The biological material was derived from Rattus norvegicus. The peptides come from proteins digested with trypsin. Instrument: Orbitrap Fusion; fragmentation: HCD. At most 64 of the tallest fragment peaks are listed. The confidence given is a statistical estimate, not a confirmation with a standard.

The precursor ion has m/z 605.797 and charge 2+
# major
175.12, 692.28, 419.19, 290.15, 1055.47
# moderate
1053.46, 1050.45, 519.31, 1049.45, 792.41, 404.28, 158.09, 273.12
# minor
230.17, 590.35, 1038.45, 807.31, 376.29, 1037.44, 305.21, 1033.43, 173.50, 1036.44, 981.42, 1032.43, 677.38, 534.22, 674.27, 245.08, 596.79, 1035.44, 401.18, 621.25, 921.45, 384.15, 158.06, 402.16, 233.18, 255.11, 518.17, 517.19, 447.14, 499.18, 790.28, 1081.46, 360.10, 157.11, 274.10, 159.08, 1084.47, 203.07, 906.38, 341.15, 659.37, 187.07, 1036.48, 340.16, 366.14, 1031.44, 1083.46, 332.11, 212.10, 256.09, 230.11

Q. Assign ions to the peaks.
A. y1 at 175.12 | y6 at 692.28 | y3 at 419.19 | y2 at 290.15 | b2 at 519.31 | b5 at 792.41 | b1 at 404.28 | y1-NH3 at 158.09 | y2-NH3 at 273.12 | b3 at 590.35 | y7 at 807.31 | a1 at 376.29 | cleaved tag at 305.21 | b4 at 677.38 | y4 at 534.22 | y6-H2O at 674.27 | int(DE) at 245.08 | p-H2O++ at 596.79 | y3-H2O at 401.18 | y5 at 621.25 | b6 at 921.45 | y3-NH3 at 402.16 | y4-NH3 at 517.19 | int(SDED) at 447.14 | y7-NH3 at 790.28 | int(DED) at 360.10 | y1-H2O at 157.11 | int(DAS) at 274.10 | int(AS) at 159.08 | int(SD) at 203.07 | b4-H2O at 659.37 | int(DA) at 187.07 | b7 at 1036.48 | int(SDE) at 332.11 | int(DAS-H2O) at 256.09

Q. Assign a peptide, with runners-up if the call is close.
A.
1) (+304.21)-VDASDEDR (confidence 0.99)

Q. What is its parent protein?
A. Synaptojanin-1 (Synj1, Q62910), residues 108 to 115.

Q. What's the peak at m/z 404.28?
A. The peak at m/z 404.28 is b1: the first residue (V), charge 1+.

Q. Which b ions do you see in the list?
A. b1, b2, b3, b4, b5, b6 and b7.

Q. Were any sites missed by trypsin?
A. No missed cleavages.